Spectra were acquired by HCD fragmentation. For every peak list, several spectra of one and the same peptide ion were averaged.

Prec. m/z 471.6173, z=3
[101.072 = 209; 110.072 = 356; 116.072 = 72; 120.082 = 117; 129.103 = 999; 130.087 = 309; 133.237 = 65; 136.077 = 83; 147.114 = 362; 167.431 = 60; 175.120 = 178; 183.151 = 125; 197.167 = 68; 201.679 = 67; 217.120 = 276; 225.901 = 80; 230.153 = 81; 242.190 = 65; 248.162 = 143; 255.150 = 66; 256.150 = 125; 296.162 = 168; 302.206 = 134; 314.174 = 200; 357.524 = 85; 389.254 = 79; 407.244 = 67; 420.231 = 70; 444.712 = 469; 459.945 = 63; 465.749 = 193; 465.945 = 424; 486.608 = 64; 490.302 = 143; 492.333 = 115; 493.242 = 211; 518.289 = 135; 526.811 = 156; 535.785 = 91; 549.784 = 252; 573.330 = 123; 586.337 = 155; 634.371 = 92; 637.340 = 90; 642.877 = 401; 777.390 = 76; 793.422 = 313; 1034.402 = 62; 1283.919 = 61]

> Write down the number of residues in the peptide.
Residues: 12.

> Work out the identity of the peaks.
y1 +K: 147.114
y2 +T: 248.162
y7: 793.422
y8^2 +H: 465.749
y10^2 +KL: 586.337
y11^2 +L: 642.877
b2 +KL: 242.190
b9^2: 526.811
y1-H2O: 129.103
y1-NH3: 130.087
y2-H2O: 230.153
y2-NH3^2: 116.072
y11-NH3^2: 634.371
b5-NH3^2: 302.206
b9-NH3^2: 518.289
precursor-NH3^3: 465.945
LKLH internal: 492.333
Imm-H: 110.072
Imm-F: 120.082

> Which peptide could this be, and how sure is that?
KLKLHGFNNLTK (confidence 99%)